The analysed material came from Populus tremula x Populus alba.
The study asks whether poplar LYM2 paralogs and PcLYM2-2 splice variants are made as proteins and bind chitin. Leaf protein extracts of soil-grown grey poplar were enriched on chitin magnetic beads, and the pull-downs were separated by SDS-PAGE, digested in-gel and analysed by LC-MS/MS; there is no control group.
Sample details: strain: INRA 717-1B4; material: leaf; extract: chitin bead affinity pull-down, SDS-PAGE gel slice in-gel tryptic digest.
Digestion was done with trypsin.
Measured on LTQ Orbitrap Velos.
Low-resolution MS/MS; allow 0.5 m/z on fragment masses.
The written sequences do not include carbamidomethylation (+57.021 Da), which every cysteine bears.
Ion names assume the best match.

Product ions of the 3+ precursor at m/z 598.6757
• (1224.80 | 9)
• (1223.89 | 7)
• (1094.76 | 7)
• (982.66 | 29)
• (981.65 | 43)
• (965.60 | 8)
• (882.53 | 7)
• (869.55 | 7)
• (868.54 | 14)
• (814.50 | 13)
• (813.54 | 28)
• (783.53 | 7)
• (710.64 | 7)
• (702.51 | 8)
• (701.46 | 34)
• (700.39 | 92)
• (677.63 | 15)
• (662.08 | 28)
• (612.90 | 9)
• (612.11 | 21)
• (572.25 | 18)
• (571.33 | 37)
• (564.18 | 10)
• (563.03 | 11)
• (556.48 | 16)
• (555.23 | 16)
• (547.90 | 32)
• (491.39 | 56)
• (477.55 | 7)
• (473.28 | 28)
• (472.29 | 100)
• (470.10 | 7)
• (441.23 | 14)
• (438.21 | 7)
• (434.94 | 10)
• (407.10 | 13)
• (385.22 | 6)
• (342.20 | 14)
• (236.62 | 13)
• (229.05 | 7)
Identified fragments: 229.05 is b2+, 236.62 is y4++, 342.20 is b3+, 434.94 is b8++, 441.23 is b4+, 472.29 is y4+, 473.28 is y4+ isotope, 491.39 is b9++, 547.90 is b10++, 555.23 is b5+, 571.33 is y5+, 572.25 is y5+ isotope, 612.11 is b11++ or y11-NH3++, 662.08 is b12++, 677.63 is y12++, 700.39 is y6+, 701.46 is y6+ isotope, 710.64 is b13++, 783.53 is y14++, 813.54 is y7+, 814.50 is y7+ isotope, 868.54 is b8+, 869.55 is b8+ isotope, 981.65 is b9+, 982.66 is b9+ isotope, 1094.76 is b10+
Plausible peptides: {"LDIVNQANIIEVPISR": "99%"}
Modifications: none | Calculated monoisotopic mass: 1793.0047 Da | Matched intensity: 85% | Bond coverage: 10 of 15 | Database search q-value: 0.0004 | Precursor neutral mass: 1793.005 Da